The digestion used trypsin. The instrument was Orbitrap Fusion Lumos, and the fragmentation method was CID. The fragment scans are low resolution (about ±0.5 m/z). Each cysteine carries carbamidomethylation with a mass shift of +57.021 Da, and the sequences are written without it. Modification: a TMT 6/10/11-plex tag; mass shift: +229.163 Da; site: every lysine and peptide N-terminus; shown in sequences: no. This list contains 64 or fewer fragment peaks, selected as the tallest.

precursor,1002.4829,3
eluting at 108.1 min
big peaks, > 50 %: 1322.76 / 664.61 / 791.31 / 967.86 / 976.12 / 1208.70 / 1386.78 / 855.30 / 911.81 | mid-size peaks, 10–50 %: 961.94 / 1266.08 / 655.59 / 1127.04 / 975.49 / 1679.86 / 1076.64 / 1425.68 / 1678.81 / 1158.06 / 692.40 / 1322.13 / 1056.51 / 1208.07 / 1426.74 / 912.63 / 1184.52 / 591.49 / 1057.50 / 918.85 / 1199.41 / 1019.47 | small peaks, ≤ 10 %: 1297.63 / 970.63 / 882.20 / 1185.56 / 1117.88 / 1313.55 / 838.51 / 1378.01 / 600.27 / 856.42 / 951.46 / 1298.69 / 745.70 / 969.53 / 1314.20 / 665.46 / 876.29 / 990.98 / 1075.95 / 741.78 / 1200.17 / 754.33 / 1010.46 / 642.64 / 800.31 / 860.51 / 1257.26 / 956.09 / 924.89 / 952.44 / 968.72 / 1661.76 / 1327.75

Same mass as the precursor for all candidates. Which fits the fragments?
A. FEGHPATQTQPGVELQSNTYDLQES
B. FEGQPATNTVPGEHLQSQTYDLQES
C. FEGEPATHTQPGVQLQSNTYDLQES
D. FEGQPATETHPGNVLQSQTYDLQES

Answer: C

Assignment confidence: 99%
Labelled peaks: 754.33 = y(6); 969.53 = y(8) +NT; 1056.51 = y(9) +S; 1184.52 = y(10) +Q; 1297.63 = y(11) +L; 1425.68 = y(12) +Q; 1678.81 = y(15) +PGV; 692.40 = b(4); 860.51 = b(6) +PA; 600.27 = b(9)++ +THT; 1327.75 = b(10) +Q; 664.61 = b(10)++; 791.31 = b(13)++ +PGV; 911.81 = b(15)++ +QL; 975.49 = b(16)++ +Q; 1019.47 = b(17)++ +S; 1127.04 = b(19)++ +NT; 1208.07 = b(20)++ +Y; 1266.08 = b(21)++ +D; 1322.13 = b(22)++ +L; 951.46 = y(8)-H2O; 1661.76 = y(15)-NH3; 591.49 = y(5) or b(9)-H2O++; 855.30 = y(7) or b(14)++; 1185.56 = y(10) isotope; 1298.69 = y(11) isotope; 1426.74 = y(12) isotope